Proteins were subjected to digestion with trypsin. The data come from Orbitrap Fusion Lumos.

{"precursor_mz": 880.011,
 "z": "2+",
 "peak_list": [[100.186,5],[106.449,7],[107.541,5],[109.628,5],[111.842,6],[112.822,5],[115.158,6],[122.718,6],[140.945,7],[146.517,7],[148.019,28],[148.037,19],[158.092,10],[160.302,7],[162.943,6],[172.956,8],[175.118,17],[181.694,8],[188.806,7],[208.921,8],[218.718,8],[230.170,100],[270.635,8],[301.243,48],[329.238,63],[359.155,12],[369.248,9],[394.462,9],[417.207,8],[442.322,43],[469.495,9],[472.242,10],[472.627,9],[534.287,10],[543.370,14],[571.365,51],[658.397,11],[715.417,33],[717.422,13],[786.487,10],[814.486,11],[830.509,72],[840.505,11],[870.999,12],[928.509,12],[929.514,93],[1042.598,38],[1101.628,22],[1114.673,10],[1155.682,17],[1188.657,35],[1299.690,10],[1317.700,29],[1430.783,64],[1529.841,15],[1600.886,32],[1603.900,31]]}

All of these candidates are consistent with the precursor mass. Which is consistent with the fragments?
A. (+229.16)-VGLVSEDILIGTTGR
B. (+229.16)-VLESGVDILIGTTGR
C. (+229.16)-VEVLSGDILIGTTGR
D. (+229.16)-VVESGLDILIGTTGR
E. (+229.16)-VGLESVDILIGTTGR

It is B, (+229.16)-VLESGVDILIGTTGR. Ion matches (b and y): 9 for A, 16 for B, 9 for C, 9 for D and 10 for E.

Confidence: very strong, 99%
Peaks accounted for:
tag ion: 230.17
b7: 929.51
y8: 830.51
y14: 1430.78
b1: 329.24
b3: 571.37
a1: 301.24
b2: 442.32
b8: 1042.60
y12: 1188.66
b5: 715.42
y13: 1317.70
y11: 1101.63
b9: 1155.68
y1: 175.12
a3: 543.37
y7: 717.42
internal SGVD: 359.16
parent-H2O 2+: 871.00
y9-NH3: 928.51
b4: 658.40
b6: 814.49
a6: 786.49
y13-H2O: 1299.69
y1-NH3: 158.09
y4-NH3: 417.21